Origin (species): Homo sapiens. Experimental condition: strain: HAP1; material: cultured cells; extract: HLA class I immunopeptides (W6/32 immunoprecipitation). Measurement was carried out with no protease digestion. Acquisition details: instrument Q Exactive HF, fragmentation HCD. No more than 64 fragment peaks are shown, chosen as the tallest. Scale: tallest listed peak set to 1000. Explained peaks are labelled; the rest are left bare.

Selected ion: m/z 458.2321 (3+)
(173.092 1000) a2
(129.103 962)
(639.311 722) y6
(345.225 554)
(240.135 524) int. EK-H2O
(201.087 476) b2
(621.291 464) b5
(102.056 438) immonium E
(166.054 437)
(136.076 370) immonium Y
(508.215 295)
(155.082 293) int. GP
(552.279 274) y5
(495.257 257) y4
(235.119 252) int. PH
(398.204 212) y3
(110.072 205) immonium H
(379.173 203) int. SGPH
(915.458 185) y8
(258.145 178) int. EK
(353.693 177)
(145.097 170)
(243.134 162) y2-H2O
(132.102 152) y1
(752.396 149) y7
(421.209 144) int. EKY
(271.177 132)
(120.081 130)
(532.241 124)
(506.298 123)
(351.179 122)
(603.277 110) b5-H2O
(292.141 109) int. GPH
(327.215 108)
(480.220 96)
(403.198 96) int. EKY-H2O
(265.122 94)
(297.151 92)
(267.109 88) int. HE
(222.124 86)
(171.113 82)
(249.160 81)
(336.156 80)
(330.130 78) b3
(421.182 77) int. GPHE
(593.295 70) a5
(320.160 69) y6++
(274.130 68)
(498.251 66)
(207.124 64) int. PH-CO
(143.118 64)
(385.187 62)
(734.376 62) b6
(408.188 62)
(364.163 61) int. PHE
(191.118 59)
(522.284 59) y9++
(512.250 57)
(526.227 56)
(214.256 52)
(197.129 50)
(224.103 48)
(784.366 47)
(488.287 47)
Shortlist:
1) AEEKYISGPHEL	secure
Calculated monoisotopic mass: 1371.6670 Da
Backbone bonds with an ion: 9 of 11
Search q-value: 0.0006
Source protein: Centromere protein F (CENPF, P49454)
Taxon: Homo sapiens
Precursor neutral mass: 1371.674 Da